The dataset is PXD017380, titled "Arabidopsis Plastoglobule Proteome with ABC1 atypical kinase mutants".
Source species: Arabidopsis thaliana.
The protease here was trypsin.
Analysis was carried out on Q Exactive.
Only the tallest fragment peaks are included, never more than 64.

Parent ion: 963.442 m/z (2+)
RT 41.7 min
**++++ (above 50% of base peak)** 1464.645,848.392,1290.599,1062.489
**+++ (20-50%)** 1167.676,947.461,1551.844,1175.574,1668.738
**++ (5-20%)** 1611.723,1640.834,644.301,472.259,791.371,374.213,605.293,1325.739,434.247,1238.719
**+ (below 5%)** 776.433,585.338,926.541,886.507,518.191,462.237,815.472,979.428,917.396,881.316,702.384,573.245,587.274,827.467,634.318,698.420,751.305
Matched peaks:
1464.645 y13
848.392 y8
1290.599 y12
1062.489 y10
947.461 y9
1175.574 y11
1668.738 y15
1611.723 y14
644.301 y6
791.371 y7
518.191 internal C[+71.0371]DLD
462.237 b5
979.428 b9
751.305 b7
Peptide: SGLGFC[+71.0371]DLDVGFGDEAPR
ID confidence: 0.90
Next best: none in contention
Molecular formula: C83H124N22O29S
Calculated mass: 1924.8625 Da
Share of listed intensity explained: 69%
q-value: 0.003
Protein match: Photosynthetic NDH subunit of lumenal location 4, chloroplastic (PNSL4, Q9SCY3)
Location: 94-111
Species: Arabidopsis thaliana